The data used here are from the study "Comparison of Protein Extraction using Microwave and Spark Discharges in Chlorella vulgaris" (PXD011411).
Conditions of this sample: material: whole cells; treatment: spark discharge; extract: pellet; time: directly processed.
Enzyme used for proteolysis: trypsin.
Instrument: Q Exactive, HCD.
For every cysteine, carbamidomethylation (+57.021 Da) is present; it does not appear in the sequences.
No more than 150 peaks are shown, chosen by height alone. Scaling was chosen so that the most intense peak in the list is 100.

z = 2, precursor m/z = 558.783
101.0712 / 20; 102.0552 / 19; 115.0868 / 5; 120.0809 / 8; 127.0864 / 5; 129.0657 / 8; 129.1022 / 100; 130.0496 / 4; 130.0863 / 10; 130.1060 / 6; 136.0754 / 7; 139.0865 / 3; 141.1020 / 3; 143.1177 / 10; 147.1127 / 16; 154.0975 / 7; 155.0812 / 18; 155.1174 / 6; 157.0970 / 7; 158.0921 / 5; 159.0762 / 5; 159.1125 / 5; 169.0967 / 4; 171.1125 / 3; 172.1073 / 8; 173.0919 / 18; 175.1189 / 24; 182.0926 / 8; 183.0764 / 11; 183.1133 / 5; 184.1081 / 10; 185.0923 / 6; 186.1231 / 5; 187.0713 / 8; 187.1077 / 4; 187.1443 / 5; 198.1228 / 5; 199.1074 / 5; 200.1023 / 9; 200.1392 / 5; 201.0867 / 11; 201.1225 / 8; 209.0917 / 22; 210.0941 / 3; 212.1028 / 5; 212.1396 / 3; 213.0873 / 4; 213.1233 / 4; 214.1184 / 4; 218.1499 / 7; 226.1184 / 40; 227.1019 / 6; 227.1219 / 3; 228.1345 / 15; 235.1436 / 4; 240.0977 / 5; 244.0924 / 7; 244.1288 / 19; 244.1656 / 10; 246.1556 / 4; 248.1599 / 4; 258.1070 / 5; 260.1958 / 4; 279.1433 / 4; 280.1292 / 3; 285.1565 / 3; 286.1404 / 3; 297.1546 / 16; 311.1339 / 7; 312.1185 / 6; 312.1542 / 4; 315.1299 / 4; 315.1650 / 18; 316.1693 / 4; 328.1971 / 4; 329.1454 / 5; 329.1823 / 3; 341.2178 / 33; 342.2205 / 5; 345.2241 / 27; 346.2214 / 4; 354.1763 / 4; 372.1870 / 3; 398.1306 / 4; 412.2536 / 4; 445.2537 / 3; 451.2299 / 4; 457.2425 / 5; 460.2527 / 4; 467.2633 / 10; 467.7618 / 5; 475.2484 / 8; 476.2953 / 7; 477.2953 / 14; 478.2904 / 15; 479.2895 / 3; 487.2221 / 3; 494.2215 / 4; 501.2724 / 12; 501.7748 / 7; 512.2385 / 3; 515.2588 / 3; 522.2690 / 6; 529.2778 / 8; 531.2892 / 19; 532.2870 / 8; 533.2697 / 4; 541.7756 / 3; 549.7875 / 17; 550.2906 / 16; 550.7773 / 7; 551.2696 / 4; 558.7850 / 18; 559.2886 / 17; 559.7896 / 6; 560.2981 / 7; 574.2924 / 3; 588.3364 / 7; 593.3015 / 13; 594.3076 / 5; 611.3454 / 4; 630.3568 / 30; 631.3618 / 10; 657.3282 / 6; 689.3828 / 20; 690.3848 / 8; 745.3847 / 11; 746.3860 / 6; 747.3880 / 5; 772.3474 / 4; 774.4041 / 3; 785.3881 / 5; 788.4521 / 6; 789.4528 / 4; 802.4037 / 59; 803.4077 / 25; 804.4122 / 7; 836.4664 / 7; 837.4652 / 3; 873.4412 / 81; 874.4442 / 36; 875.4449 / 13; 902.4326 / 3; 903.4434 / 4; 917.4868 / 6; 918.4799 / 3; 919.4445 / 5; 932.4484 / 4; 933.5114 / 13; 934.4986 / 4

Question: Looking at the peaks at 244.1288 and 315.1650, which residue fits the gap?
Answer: gap=71.0362; residue=alanine (A); residue mass=71.0371

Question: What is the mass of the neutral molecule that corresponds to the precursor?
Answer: By the relation M = (m/z − 1.00728) × 2, M is 1115.551 Da.

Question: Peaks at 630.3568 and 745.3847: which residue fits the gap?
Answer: gap=115.0279; residue=aspartate (D); residue mass=115.0269

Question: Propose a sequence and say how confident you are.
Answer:
1) DKAGDVADVAR | 90%

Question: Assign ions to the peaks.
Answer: [(873.4412, "y_9+"), (802.4037, "y_8+"), (226.1184, "b_2-H2O+"), (874.4442, "y_9+ isotope"), (630.3568, "y_6+"), (345.2241, "y_3+"), (803.4077, "y_8+ isotope"), (175.1189, "y_1+"), (244.1288, "b_2+"), (531.2892, "y_5+"), (558.7850, "p++"), (315.1650, "b_3+"), (559.2886, "p++ isotope"), (297.1546, "b_3-H2O+"), (875.4449, "y_9+ 2nd isotope"), (501.2724, "y_10++"), (745.3847, "y_7+"), (631.3618, "y_6+ isotope"), (804.4122, "y_8+ 2nd isotope"), (501.7748, "y_10++ isotope"), (244.0924, "AGD internal"), (746.3860, "y_7+ isotope"), (227.1019, "b_2-NH3+"), (559.7896, "p++ 2nd isotope"), (747.3880, "y_7+ 2nd isotope"), (158.0921, "y_1-NH3+"), (460.2527, "y_4+"), (246.1556, "y_2+"), (328.1971, "y_3-NH3+"), (354.1763, "b_4-H2O+"), (772.3474, "b_8+"), (316.1693, "b_3+ isotope"), (372.1870, "b_4+"), (286.1404, "DVA internal"), (227.1219, "b_2-H2O+ isotope")]
Apparently also in the isolation window: AEGDGGEQPPQQAAPPK/3 at m/z 559.60, with y_1+ 147.1127, b_2+ 201.0867, y_2+ 244.1656, b_3+ 258.1070, y_3+ 341.2178, y_4+ 412.2536, y_8+ 836.4664, y_9+ 933.5114